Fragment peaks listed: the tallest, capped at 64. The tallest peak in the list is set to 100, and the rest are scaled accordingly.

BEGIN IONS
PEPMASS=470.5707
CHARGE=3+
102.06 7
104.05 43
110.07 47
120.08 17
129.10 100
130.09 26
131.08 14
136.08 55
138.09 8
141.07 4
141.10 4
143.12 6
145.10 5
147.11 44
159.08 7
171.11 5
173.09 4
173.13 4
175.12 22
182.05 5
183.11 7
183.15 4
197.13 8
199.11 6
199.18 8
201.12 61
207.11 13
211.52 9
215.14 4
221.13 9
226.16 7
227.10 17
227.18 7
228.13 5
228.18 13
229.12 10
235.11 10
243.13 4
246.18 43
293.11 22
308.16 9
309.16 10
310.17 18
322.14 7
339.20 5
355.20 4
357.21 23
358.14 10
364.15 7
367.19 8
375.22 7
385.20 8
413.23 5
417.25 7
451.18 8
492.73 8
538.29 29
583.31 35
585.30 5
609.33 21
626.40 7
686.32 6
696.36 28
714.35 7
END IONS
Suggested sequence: DLKPEMSAYEVK - 0.99
Modifications: none
Calculated mass: 1408.6908 Da
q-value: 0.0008
Source protein: 2,3-bisphosphoglycerate-independent phosphoglycerate mutase (gpmI, P39773)
Location: 369-380
Specificity: one end was not made by the enzyme
Fragment annotation: E immonium (102.06), M immonium (104.05), y1-H2O (129.10), y1-NH3 (130.09), int(SA-CO) (131.08), Y immonium (136.08), int(SA-H2O) (141.07), y1 (147.11), int(SA) (159.08), int(PE-CO) (199.11), a2 (201.12), int(AY-CO) (207.11), int(KP) (226.16), int(PE) (227.10), b2 (229.12), int(AY) (235.11), y2 (246.18), int(YE) (293.11), int(SAY) (322.14), b3-H2O (339.20), int(KPE) (355.20), b3 (357.21), int(PEM) (358.14), int(AYE) (364.15), y3 (375.22), int(SAYE) (451.18), y4 (538.29), b5 (583.31), y5 (609.33), y6 (696.36), b6 (714.35)

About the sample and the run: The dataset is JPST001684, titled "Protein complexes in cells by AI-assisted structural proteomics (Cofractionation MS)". Biological source: Bacillus subtilis subsp. subtilis str. 168. Sample conditions: strain: 168. Peptides were generated by digestion with trypsin. Spectrometer: Q Exactive.